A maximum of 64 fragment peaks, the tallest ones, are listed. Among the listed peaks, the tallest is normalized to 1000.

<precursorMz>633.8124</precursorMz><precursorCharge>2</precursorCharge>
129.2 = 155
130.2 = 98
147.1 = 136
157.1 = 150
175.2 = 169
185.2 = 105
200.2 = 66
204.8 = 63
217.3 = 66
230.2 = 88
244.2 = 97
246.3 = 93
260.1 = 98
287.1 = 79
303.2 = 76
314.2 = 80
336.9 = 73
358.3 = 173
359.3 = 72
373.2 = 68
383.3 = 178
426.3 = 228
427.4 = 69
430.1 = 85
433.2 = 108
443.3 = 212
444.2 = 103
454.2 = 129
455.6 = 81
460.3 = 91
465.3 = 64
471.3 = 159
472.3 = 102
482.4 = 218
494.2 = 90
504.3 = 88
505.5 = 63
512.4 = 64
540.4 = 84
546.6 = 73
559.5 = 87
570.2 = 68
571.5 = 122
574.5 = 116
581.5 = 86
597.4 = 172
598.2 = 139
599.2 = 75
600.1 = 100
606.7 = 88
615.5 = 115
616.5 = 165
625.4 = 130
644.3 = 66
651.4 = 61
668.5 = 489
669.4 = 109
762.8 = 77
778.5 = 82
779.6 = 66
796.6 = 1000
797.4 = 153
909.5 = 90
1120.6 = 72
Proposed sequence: AGDNIQADVHAR
Certainty: 99%
Molecular formula: C51H83N19O19
Explained intensity: 51%
Protein's organism: Deinococcus radiodurans
Precursor neutral mass: 1265.610 Da
Order not shown by the fragments: A1-G2
Assignments: 129.2 is b2; 175.2 is y1; 244.2 is b3; 246.3 is y2; 358.3 is b4; 383.3 is y3; 443.3 is a5; 454.2 is b5-NH3; 455.6 is y8++; 465.3 is y4-NH3; 471.3 is b5; 482.4 is y4; 512.4 is y9++; 570.2 is y10++; 597.4 is y5; 651.4 is y6-NH3; 668.5 is y6; 669.4 is y6 isotope; 778.5 is y7-H2O; 796.6 is y7; 797.4 is y7 isotope; 909.5 is y8; 1120.6 is y10-H2O

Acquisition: Peptides were produced with trypsin as the protease. Peptide fragmentation: HCD. MS2 resolution: low (0.5 m/z tolerance).